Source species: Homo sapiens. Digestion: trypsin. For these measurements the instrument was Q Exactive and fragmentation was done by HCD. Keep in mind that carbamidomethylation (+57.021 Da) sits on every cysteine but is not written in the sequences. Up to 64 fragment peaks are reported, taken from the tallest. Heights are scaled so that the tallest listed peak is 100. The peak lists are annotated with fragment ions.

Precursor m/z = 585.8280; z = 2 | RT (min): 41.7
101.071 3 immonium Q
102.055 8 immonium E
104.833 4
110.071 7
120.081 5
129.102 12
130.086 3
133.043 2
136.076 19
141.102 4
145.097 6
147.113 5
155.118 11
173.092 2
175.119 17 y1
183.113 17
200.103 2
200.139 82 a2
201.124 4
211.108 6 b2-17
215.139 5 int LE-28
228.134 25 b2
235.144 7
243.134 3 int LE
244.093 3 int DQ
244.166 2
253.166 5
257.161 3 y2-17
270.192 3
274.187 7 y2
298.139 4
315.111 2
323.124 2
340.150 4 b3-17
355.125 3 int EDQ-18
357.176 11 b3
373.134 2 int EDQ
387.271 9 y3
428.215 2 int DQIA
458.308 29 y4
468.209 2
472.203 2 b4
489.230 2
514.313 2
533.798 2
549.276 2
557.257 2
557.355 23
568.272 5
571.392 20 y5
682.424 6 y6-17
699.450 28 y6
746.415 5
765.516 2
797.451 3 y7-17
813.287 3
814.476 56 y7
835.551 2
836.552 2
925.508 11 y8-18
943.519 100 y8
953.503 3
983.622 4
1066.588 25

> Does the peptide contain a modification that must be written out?
The answer is no.

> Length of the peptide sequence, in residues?
Length: 10 residues.

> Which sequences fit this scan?
NLEDQIALVR (99%)

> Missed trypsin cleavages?
No missed sites.

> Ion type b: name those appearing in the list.
b2, b3 and b4.